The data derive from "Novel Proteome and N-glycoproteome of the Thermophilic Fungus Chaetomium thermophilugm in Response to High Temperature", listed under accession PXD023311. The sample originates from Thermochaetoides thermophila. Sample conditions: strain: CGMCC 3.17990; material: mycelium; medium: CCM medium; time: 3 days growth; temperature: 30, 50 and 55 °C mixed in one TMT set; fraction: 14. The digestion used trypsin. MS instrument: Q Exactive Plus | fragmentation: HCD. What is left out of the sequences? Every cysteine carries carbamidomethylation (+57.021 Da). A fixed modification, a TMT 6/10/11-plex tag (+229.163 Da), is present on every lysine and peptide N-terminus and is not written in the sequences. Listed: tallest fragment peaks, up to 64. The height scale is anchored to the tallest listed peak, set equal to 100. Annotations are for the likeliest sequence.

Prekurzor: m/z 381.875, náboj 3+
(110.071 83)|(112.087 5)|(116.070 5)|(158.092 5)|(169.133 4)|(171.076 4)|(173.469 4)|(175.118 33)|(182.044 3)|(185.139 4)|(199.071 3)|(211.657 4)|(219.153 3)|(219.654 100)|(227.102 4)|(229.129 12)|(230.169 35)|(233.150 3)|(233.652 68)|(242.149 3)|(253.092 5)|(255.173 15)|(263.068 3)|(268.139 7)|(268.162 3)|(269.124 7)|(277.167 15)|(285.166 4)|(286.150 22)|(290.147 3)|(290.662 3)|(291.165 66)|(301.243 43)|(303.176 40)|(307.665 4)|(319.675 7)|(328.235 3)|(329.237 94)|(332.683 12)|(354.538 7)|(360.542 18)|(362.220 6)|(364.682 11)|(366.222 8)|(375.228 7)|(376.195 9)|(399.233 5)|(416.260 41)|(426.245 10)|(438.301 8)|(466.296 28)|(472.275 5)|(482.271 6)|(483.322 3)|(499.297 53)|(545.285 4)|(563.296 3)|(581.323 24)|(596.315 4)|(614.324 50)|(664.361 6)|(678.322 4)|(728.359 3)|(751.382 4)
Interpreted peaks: 175.118: y1 +R; 303.176: y2 +Q; 416.260: y3 +I; 563.296: y4 +M[+15.9949]; 678.322: y5 +D; 329.237: b1 +V; 466.296: b2 +H; 233.652: b2²⁺; 581.323: b3 +D; 291.165: b3²⁺; 728.359: b4 +M[+15.9949]; 364.682: b4²⁺; 158.092: y1-NH3; 285.166: y2-H2O; 286.150: y2-NH3; 399.233: y3-NH3; 499.297: y4-CH4SO; 545.285: y4-H2O; 614.324: y5-CH4SO; 751.382: y6-CH4SO; 664.361: b4-CH4SO; 301.243: a1; 438.301: a2; 360.542: prec-CH4SO³⁺; 242.149: int(IQ); 253.092: int(HD); 263.068: int(DM[+15.9949]); 110.071: H immonium; 112.087: R-NH3 immonium; 230.169: cleaved tag
Proposed sequence: VHDM[+15.9949]IQR (prob. 0.99)
Molecular formula: C45[13C]4H83N14[15N]O14S | Calculated monoisotopic mass: 1142.6069 Da | Cleavages seen: 6 of 6 | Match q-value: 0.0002 | From protein: ATP-dependent RNA helicase eIF4A (CTHT_0067210, G0SGQ7) | Taxon: Chaetomium thermophilum